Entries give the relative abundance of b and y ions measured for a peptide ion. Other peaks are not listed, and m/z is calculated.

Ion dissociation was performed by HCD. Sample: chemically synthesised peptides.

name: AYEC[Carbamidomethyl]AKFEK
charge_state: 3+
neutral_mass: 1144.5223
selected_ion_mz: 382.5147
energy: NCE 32
peak_list:
  - {mz: 147.113, intensity: 100, annotation: "y1"}
  - {mz: 235.108, intensity: 14, annotation: "b2"}
  - {mz: 276.155, intensity: 35, annotation: "y2"}
  - {mz: 311.682, intensity: 6, annotation: "y5++"}
  - {mz: 391.697, intensity: 46, annotation: "y6++"}
  - {mz: 423.224, intensity: 99, annotation: "y3"}
  - {mz: 456.218, intensity: 13, annotation: "y7++"}
  - {mz: 524.181, intensity: 3, annotation: "b4"}
  - {mz: 537.750, intensity: 12, annotation: "y8++"}
  - {mz: 551.319, intensity: 57, annotation: "y4"}
  - {mz: 622.356, intensity: 73, annotation: "y5"}
  - {mz: 782.387, intensity: 80, annotation: "y6"}
  - {mz: 911.429, intensity: 32, annotation: "y7"}

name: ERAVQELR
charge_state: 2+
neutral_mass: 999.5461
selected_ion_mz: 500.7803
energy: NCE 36
peak_list:
  - {mz: 175.119, intensity: 100, annotation: "y1"}
  - {mz: 286.151, intensity: 18, annotation: "b2"}
  - {mz: 288.203, intensity: 56, annotation: "y2"}
  - {mz: 292.661, intensity: 4, annotation: "b5++"}
  - {mz: 357.188, intensity: 12, annotation: "b3"}
  - {mz: 417.246, intensity: 17, annotation: "y3"}
  - {mz: 436.259, intensity: 71, annotation: "y7++"}
  - {mz: 456.257, intensity: 20, annotation: "b4"}
  - {mz: 545.304, intensity: 44, annotation: "y4"}
  - {mz: 584.315, intensity: 30, annotation: "b5"}
  - {mz: 644.373, intensity: 31, annotation: "y5"}
  - {mz: 713.358, intensity: 96, annotation: "b6"}
  - {mz: 715.410, intensity: 71, annotation: "y6"}
  - {mz: 826.442, intensity: 17, annotation: "b7"}

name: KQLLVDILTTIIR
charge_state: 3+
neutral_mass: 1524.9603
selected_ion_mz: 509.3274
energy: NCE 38
peak_list:
  - {mz: 175.119, intensity: 19, annotation: "y1"}
  - {mz: 257.161, intensity: 5, annotation: "b2"}
  - {mz: 288.203, intensity: 12, annotation: "y2"}
  - {mz: 370.245, intensity: 10, annotation: "b3"}
  - {mz: 401.287, intensity: 19, annotation: "y3"}
  - {mz: 483.329, intensity: 18, annotation: "b4"}
  - {mz: 502.335, intensity: 37, annotation: "y4"}
  - {mz: 582.397, intensity: 9, annotation: "b5"}
  - {mz: 603.382, intensity: 100, annotation: "y5"}
  - {mz: 697.424, intensity: 54, annotation: "b6"}
  - {mz: 716.466, intensity: 31, annotation: "y6"}
  - {mz: 810.508, intensity: 22, annotation: "b7"}
  - {mz: 829.551, intensity: 4, annotation: "y7"}
  - {mz: 923.592, intensity: 2, annotation: "b8"}
  - {mz: 944.578, intensity: 3, annotation: "y8"}

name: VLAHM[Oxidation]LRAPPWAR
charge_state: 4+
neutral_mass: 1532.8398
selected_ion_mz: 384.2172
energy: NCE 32
peak_list:
  - {mz: 175.119, intensity: 79, annotation: "y1"}
  - {mz: 213.160, intensity: 22, annotation: "b2"}
  - {mz: 246.156, intensity: 100, annotation: "y2"}
  - {mz: 265.148, intensity: 3, annotation: "y4++"}
  - {mz: 279.830, intensity: 1, annotation: "b7+++"}
  - {mz: 303.509, intensity: 12, annotation: "b8+++"}
  - {mz: 313.674, intensity: 13, annotation: "y5++"}
  - {mz: 349.193, intensity: 6, annotation: "y6++"}
  - {mz: 417.557, intensity: 72, annotation: "y10+++"}
  - {mz: 419.242, intensity: 63, annotation: "b7++"}
  - {mz: 427.243, intensity: 6, annotation: "y7++"}
  - {mz: 430.238, intensity: 3, annotation: "b11+++"}
  - {mz: 432.235, intensity: 87, annotation: "y3"}
  - {mz: 441.236, intensity: 27, annotation: "y11+++"}
  - {mz: 454.760, intensity: 84, annotation: "b8++"}
  - {mz: 478.931, intensity: 7, annotation: "y12+++"}
  - {mz: 483.785, intensity: 42, annotation: "y8++"}
  - {mz: 503.287, intensity: 10, annotation: "b9++"}
  - {mz: 529.288, intensity: 57, annotation: "y4"}
  - {mz: 557.303, intensity: 58, annotation: "y9++"}
  - {mz: 625.832, intensity: 46, annotation: "y10++"}
  - {mz: 626.341, intensity: 57, annotation: "y5"}
  - {mz: 661.351, intensity: 28, annotation: "y11++"}
  - {mz: 697.378, intensity: 22, annotation: "y6"}
  - {mz: 908.513, intensity: 1, annotation: "b8"}